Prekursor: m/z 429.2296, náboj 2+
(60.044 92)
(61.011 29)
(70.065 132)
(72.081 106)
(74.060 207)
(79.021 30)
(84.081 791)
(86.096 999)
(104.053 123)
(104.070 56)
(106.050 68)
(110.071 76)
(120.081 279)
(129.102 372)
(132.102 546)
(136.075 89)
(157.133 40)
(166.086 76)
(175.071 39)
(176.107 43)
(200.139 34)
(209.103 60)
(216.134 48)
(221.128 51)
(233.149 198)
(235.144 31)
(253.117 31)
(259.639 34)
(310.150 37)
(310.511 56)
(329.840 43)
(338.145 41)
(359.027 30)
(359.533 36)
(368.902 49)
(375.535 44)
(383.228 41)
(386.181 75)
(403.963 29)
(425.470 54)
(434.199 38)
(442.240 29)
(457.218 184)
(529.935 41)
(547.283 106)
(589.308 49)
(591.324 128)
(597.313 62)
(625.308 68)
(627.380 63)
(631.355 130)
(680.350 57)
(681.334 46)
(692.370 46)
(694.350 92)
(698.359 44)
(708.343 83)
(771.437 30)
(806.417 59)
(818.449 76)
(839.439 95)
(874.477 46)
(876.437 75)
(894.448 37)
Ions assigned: 132.10 [y1] | 233.15 [y2] | 386.18 [b3] | 457.22 [b4] | 625.31 [b6] | 383.23 [y4-H2O] | 591.32 [y6-H2O] | 692.37 [y7-H2O] | 708.34 [b7-H2O] | 221.13 [a2] | 597.31 [a6] | 209.10 [internal HA] | 310.15 [internal THA] | 70.07 [immonium P] | 74.06 [immonium T] | 86.10 [immonium L/I] | 110.07 [immonium H] | 120.08 [immonium F]
Leading candidate: FTHAPATL - strong
Monoisotopic mass: 856.4443 Da
Mass error: +0.4 ppm
Share of listed intensity explained: 47%
Backbone bonds with an ion: 4 of 7
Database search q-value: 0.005
Organism: Homo sapiens
Precursor neutral mass: 856.445 Da
Residues whose order the peaks leave open: F1-H3, P5-A6

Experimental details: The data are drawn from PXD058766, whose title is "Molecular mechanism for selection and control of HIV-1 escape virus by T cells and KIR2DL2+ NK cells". The study's record names Homo sapiens and Human immunodeficiency virus 1. Protease treatment was omitted before the peptides were measured. Spectra were acquired on Q Exactive HF.